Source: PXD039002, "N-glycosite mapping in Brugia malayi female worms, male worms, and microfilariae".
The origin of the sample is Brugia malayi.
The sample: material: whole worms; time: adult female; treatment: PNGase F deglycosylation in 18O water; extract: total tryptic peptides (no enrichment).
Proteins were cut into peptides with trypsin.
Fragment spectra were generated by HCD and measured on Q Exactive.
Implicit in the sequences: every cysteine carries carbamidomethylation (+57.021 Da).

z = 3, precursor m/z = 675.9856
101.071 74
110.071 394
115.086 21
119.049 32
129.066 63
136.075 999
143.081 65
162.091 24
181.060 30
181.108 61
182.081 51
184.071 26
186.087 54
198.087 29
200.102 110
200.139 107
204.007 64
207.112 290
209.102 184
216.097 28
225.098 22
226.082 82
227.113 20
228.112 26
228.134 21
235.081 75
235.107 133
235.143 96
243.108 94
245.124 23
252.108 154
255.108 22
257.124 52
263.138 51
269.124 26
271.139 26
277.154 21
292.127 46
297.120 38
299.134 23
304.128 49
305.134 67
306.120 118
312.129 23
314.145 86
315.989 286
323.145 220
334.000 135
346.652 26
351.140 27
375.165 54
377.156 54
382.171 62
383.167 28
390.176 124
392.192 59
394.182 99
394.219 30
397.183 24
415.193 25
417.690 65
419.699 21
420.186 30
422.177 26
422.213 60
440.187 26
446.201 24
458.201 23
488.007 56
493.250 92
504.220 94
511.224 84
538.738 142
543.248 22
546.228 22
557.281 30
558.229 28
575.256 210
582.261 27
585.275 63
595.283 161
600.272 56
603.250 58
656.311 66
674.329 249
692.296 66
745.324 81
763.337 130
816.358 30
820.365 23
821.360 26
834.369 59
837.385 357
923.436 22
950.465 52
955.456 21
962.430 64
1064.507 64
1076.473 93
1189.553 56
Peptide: YAGGAGSGAAAQNLYVANHAY, probability 0.99
PTMs: none | Elemental formula: C89H128N26O29 | Calculated mass: 2024.9341 Da | Mass error: +0.5 ppm | Matched intensity: 69% | Bond coverage: 14 of 20 | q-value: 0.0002 | Organism: Brugia malayi
Labelled peaks:
182.081  y1
390.176  y3
504.220  y4
575.256  y5
674.329  y6
837.385  y7
950.465  y8
1064.507  y9
235.107  b2
292.127  b3
420.186  b5
692.296  b9
763.337  b10
834.369  b11
962.430  b12
1076.473  b13
1189.553  b14
558.229  y5-NH3
820.365  y7-NH3
923.436  y20-NH3 2+
546.228  b7-H2O
603.250  b8-H2O
745.324  b10-H2O
816.358  b11-H2O
207.112  a2
392.192  a5
115.086  internal AA-CO
129.066  internal AG
143.081  internal AA
181.108  internal HA-CO
186.087  internal AN
198.087  internal AGS-H2O
200.102  internal AQ
200.139  internal NL-CO
209.102  internal HA
216.097  internal AGS
228.134  internal NL
235.143  internal YV-CO
243.108  internal QN
252.108  internal NH
257.124  internal AGGA
263.138  internal YV
271.139  internal AAQ
277.154  internal LY
314.145  internal AQN
323.145  internal ANH
394.182  internal ANHA
422.213  internal VANH
101.071  immonium Q
110.071  immonium H
136.075  immonium Y